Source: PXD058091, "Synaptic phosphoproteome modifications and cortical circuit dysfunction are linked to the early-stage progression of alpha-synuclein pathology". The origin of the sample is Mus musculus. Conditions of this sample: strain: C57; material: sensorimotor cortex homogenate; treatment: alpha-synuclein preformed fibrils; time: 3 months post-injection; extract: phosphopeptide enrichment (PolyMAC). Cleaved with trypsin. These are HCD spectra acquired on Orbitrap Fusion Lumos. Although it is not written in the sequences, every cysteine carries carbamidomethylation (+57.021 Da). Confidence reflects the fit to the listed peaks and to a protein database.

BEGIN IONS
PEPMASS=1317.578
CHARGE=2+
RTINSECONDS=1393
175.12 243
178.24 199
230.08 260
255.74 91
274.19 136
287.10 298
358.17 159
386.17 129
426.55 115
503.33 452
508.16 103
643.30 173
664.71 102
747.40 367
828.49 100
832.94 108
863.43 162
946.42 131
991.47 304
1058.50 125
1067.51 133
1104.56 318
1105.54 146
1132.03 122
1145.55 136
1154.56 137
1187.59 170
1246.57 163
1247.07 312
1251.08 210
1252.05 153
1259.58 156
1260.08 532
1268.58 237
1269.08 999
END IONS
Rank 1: NDGVKESSES[+79.9663]TNTTIEDEDTKVR
Match confidence: 0.30
Competing matches: NDGVKESSESTNTT[+79.9663]IEDEDTKVR, 0.25; NDGVKESSEST[+79.9663]NTTIEDEDTKVR, 0.15; NDGVKESSESTNT[+79.9663]TIEDEDTKVR, 0.10; none of these, 0.20
Same sequence; the site is what is uncertain.
Protein: Calcium/calmodulin-dependent protein kinase type II subunit alpha (Camk2a, P11798); Protein's organism: Mus musculus; Measured neutral mass: 2633.141 Da
Fragment ions for the leading candidate:
mz,ion
503.33,y_4
747.40,y_6
1104.56,y_9
991.47,y_8
287.10,b_3
230.08,b_2
175.12,y_1
1268.58,parent-H3PO4 2+
643.30,b_6
1187.59,y_10-H2O
358.17,a_4
1252.05,y_22-NH3 2+
274.19,y_2
946.42,b_9
386.17,b_4